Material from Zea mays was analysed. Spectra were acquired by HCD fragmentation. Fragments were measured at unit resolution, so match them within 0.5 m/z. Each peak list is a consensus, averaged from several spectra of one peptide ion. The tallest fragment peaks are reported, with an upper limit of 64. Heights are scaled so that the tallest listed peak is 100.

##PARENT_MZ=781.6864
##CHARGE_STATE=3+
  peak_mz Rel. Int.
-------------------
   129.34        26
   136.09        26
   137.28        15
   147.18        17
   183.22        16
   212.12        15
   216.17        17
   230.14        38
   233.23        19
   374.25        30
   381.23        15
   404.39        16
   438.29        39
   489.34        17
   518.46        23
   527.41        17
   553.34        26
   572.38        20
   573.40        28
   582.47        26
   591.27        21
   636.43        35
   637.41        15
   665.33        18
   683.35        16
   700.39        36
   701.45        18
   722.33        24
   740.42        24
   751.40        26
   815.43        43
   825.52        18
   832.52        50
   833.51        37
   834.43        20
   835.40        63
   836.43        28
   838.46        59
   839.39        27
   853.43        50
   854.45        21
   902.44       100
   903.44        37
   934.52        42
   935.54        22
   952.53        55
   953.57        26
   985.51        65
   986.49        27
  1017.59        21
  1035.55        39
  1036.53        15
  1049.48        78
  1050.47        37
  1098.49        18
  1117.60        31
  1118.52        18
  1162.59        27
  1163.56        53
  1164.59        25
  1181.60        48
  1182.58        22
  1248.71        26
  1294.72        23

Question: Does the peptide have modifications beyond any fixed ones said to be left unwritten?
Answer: Yes, this peptide carries oxidation on M20.

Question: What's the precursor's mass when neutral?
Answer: 2342.037 Da [(m/z − 1.00728) × 3].

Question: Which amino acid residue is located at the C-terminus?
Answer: Lysine, symbol K.

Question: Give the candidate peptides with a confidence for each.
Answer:
* EGTEEHGIVTQLFSDFDGSM[+15.9949]K: firm, 99%

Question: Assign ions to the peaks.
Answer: y1 147.18; y3 381.23; y4 438.29; b10-H2O 2+ 518.46; b10 2+ 527.41; y5 553.34; b11 2+ 591.27; b6-H2O 665.33; b6 683.35; y6 700.39; y6 isotope 701.45; b7-H2O 722.33; b7 740.42; y7 815.43; b8-H2O 835.40; b8-H2O isotope 836.43; b8 853.43; b8 isotope 854.45; y8 902.44; y8 isotope 903.44; b9-H2O 934.52; b9-H2O isotope 935.54; b9 952.53; b10-H2O 1035.55; b10-H2O isotope 1036.53; y9 1049.48; y9 isotope 1050.47; y10 1162.59; b11-H2O 1163.56; b11-H2O isotope 1164.59; b11 1181.60; b11 isotope 1182.58; b12 1294.72

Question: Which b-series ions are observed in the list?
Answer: b6, b7, b8, b9, b10, b11 and b12.

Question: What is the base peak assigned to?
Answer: The ion observed at m/z 902.44 is y8. It represents the last 8 residues (SDFDGSMK), charge 1+.

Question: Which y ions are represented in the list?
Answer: y1, y3, y4, y5, y6, y7, y8, y9 and y10.

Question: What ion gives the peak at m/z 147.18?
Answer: The annotation at m/z 147.18 is y1, which stands for the last residue (K), charge 1+.